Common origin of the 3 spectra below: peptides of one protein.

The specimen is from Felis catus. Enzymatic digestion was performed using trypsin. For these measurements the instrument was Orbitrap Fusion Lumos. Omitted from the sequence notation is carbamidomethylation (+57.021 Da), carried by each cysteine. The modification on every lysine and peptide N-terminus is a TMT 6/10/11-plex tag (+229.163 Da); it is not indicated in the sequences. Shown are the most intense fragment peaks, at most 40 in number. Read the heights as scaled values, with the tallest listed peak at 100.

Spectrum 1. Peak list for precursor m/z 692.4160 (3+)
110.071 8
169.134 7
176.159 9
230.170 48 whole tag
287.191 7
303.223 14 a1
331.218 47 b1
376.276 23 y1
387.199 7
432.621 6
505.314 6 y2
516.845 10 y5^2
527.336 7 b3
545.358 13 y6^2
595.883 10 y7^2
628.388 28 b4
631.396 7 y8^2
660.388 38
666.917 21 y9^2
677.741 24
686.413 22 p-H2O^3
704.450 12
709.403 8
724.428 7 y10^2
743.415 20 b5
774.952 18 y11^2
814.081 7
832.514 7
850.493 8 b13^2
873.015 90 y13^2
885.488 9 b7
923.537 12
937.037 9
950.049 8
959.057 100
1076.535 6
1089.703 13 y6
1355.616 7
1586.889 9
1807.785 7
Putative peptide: TPVTDAATGAVKEK
How sure: confident, 99%

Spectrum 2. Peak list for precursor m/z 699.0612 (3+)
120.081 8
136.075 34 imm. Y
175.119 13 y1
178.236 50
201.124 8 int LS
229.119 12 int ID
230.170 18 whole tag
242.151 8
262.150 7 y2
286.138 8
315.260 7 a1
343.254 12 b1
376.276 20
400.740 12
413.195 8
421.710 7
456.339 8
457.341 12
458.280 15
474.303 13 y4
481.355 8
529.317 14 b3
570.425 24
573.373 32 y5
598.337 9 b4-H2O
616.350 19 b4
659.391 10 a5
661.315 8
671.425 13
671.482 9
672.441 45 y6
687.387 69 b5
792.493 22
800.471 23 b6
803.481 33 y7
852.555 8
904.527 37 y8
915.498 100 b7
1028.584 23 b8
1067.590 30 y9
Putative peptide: LADSAIDLYTMVVVLSR
How sure: confident, 98%

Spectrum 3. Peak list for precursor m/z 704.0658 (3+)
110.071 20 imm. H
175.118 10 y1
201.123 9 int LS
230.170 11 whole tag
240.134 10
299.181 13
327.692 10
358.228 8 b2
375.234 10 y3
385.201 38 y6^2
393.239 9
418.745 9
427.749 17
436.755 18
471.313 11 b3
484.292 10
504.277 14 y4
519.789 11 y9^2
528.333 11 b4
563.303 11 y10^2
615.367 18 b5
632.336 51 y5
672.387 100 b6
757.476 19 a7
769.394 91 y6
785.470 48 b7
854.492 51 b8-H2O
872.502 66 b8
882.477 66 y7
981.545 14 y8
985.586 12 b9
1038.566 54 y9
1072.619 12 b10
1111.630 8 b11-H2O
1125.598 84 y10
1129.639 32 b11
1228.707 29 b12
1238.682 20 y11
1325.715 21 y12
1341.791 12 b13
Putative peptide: AGLGSGLSLSGVIHQELSR
How sure: confident, 99%

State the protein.
Very long-chain specific acyl-CoA dehydrogenase, mitochondrial (ACADVL, A0ABI7XNW4).

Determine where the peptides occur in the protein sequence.
TPVTDAATGAVKEK (265-278), AGLGSGLSLSGVIHQELSR (541-559), LADSAIDLYTMVVVLSR (596-612).

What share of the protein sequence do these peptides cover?
50/683 residues (7%).